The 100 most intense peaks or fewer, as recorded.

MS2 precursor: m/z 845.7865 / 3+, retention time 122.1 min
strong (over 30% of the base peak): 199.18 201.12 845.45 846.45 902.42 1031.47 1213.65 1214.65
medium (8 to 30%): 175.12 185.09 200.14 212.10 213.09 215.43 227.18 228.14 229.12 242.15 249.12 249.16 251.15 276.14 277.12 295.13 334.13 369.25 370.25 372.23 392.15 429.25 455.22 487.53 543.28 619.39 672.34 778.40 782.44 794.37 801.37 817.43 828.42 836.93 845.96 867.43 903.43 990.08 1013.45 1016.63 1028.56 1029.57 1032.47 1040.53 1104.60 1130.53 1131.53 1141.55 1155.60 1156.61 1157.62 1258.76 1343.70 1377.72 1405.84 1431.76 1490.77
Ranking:
#1 ILAAILHLGNIEFVETEENGPQK (high)
Modifications: none
Elemental formula: C114H183N29O36
Mass error: -0.2 ppm
Matched intensity: 28%
Bonds covered: 12 of 22
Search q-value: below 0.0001
Protein's organism: Mus musculus
Order taken from the database: I5-N10, I11-E12, P21-K23
Identified fragments: 1031.47 (y(9)) | 199.18 (a(2)) | 902.42 (y(8)) | 1258.76 (b(12)) | 227.18 (b(2)) | 801.37 (y(7)) | 372.23 (y(3)) | 429.25 (y(4)) | 1032.47 (y(9) isotope) | 1016.63 (b(10)) | 672.34 (y(6)) | 1130.53 (y(10)) | 1405.84 (b(13)) | 543.28 (y(5)) | 1013.45 (y(9)-H2O) | 1131.53 (y(10) isotope) | 903.43 (y(8) isotope) | 369.25 (b(4))

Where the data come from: The sample was obtained from Mus musculus. The sample was digested using trypsin. Recorded with HCD fragmentation (instrument: Orbitrap Exploris 480).